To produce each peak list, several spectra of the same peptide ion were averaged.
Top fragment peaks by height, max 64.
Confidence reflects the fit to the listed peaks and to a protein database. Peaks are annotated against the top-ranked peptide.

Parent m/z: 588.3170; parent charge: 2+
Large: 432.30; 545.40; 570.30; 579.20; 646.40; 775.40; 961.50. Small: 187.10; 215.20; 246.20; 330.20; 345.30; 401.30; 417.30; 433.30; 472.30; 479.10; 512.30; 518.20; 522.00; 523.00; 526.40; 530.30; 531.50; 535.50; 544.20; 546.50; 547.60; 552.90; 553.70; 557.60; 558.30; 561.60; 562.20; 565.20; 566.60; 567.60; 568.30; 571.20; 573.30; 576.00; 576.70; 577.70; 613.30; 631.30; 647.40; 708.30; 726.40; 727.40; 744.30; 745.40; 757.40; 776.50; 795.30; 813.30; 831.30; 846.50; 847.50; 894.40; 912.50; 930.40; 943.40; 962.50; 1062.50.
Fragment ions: y2+ (246.20) | y3+ (345.30) | y4+ (432.30) | y5+ (545.40) | y6+ (646.40) | y7+ (775.40) | y8+ (846.50) | y9+ (961.50) | y10+ (1062.50) | b2+ (215.20) | b3+ (330.20) | b4+ (401.30) | b5+ (530.30) | b6+ (631.30) | b7+ (744.30) | y7-H2O+ (757.40) | b5-H2O+ (512.30) | b6-H2O+ (613.30) | b7-H2O+ (726.40) | b9-H2O+ (912.50) | a2+ (187.10) | parent-H2O++ (579.20) | y4+ isotope (433.30) | y5+ isotope (546.50) | y6+ isotope (647.40) | b7-H2O+ isotope (727.40) | b7+ isotope (745.40) | y7+ isotope (776.50) | y8+ isotope (847.50) | y9+ isotope (962.50)
Best hit: ITDAETLSVAR (almost certain, 99%)
Formula: C49H86N14O19 | From protein: Protein arg11, mitochondrial (arg11, P31318) | Location: 153-163

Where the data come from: Species of origin: Schizosaccharomyces pombe. Fragmentation technique: CID. Fragment tolerance: 0.5 m/z.